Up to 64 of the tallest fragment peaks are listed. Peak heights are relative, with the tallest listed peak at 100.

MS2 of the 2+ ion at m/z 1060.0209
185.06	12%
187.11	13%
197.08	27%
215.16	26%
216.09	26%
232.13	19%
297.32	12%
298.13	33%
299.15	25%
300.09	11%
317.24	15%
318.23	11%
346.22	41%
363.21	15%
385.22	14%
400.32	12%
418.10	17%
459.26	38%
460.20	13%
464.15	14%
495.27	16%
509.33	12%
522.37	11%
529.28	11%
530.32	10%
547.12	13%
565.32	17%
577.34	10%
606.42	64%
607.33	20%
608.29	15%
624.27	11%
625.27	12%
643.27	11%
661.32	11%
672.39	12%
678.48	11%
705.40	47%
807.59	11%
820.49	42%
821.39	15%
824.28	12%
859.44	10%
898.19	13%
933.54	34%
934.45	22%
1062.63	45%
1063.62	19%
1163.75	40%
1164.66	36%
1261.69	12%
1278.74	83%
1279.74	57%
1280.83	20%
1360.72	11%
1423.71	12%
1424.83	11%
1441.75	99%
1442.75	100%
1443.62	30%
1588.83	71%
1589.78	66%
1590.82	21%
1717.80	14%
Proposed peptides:
  ITTSQFYDTELDVFLNGR (prob. 0.99)
PTMs: none | Monoisotopic mass: 2118.0269 Da | Matched intensity: 71% | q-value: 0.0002 | Source protein: tRNA synthetase class I (M) (Ccel_0205, B8I512) | Residues: 156-173 | Precursor neutral mass: 2118.027 Da
Annotated peaks: 187.11: a2, 197.08: b2-18, 215.16: b2, 232.13: y2, 298.13: b3-18, 346.22: y3, 385.22: b4-18, 459.26: y4, 460.20: y4 iso1, 606.42: y5, 607.33: y5 iso1, 661.32: b6-17, 678.48: b6, 705.40: y6, 820.49: y7, 821.39: y7 iso1, 933.54: y8, 934.45: y8 iso1, 1062.63: y9, 1063.62: y9 iso1, 1163.75: y10, 1164.66: y10 iso1, 1261.69: y11-17, 1278.74: y11, 1279.74: y11 iso1, 1423.71: y12-18, 1424.83: y12-18 iso1, 1441.75: y12, 1442.75: y12 iso1, 1588.83: y13, 1589.78: y13 iso1

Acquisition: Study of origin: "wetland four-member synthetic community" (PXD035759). Experimental condition: organism: Ruminiclostridium cellulolyticum + Desulfovibrio vulgaris + Methanospirillum hungatei + Methanosaeta concilii; strain: H10 + Hildenborough + JF-1 + GP6; material: cells (quad-culture cell pellet); medium: modified VM medium with 10 g/L cellulose. The digesting enzyme was trypsin. Mass spectrometer: LTQ Orbitrap Elite. Fragmentation method: HCD. Fragment tolerance: 0.5 m/z.